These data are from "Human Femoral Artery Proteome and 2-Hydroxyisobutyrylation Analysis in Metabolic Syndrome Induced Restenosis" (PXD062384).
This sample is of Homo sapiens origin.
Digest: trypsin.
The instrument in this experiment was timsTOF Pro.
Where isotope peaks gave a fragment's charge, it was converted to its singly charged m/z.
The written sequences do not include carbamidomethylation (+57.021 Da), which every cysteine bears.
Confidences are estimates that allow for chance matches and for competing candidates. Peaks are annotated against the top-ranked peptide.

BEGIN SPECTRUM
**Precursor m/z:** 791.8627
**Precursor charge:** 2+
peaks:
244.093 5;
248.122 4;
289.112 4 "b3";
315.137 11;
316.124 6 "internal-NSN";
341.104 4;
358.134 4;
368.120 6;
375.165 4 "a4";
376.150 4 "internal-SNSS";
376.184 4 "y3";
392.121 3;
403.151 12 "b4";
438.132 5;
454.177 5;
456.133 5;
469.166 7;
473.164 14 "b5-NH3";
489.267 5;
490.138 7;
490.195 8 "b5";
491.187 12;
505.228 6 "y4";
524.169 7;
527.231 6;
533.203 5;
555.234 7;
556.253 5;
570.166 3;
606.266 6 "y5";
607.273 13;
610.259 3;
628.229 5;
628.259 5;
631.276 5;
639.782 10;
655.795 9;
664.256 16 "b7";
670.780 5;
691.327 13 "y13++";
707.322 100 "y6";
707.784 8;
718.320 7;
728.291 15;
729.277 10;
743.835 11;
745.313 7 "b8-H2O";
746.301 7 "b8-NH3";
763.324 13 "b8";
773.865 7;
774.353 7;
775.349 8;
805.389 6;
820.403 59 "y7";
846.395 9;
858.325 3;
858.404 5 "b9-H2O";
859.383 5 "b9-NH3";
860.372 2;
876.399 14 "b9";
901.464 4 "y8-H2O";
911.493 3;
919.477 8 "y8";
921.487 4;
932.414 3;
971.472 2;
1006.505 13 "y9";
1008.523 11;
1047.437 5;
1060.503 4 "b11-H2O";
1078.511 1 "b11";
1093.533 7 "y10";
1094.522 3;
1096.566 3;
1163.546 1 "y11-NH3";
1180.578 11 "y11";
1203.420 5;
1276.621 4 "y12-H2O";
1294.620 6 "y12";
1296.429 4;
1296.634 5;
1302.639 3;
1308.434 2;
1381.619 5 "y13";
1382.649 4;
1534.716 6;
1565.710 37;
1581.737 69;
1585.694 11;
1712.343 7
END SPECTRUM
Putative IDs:
1. SNSNSSSVITTEDNK: almost certain, 99%
Mods: none | Elemental formula: C61H103N19O30 | Mass error: -0.6 ppm | Matched intensity: 45% | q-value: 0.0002 | Taxon: Homo sapiens | Neutral mass: 1581.711 Da | Order taken from the database: S1-N2, D13-K15